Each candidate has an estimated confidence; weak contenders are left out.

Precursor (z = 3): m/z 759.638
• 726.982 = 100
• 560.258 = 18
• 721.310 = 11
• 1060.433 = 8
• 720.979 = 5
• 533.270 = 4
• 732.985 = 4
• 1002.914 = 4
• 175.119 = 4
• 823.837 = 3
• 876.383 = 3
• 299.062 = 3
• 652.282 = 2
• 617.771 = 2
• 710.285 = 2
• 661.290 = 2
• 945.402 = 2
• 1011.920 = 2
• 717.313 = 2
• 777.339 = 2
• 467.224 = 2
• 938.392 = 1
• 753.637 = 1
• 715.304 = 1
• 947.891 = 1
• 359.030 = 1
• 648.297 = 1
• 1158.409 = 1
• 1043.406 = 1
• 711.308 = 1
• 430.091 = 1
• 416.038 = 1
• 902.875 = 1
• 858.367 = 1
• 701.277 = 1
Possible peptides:
1. RQSSSSAGDS[+79.9663]DGEREDSAAER, probability 0.70
2. RQS[+79.9663]SSSAGDSDGEREDSAAER, probability 0.05
3. RQSSS[+79.9663]SAGDSDGEREDSAAER, probability 0.05
4. RQSS[+79.9663]SSAGDSDGEREDSAAER, probability 0.05
The fragments leave the site open.
Precursor neutral mass: 2275.892 Da
Assigned peaks, taking the likeliest candidate:
y1+	175.119
y5+	533.270
y6+	648.297
y7+	777.339
y8++	467.224
y10++	560.258
y11++	617.771
y12++	701.277
b9+	876.383
b11+	1158.409
y12-H3PO4++	652.282
y19-H3PO4++	947.891
y20-H3PO4++	1011.920
b9-H2O+	858.367
b10-H3PO4+	945.402
b11-H3PO4+	1060.433
b16-H3PO4++	823.837
b18-H3PO4++	902.875
b19-H3PO4++	938.392
b20-H3PO4++	1002.914
precursor-H3PO4+++	726.982
precursor-H2O+++	753.637

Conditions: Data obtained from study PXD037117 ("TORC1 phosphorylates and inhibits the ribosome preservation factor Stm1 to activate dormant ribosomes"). Species listed for the study: Saccharomyces cerevisiae and Homo sapiens. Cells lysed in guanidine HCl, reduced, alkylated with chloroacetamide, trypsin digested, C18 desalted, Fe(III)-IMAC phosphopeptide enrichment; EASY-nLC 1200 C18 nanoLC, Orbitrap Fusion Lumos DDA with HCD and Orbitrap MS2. The sample: extract: phosphopeptides (Fe(III)-IMAC enrichment). Recorded on Orbitrap Fusion Lumos.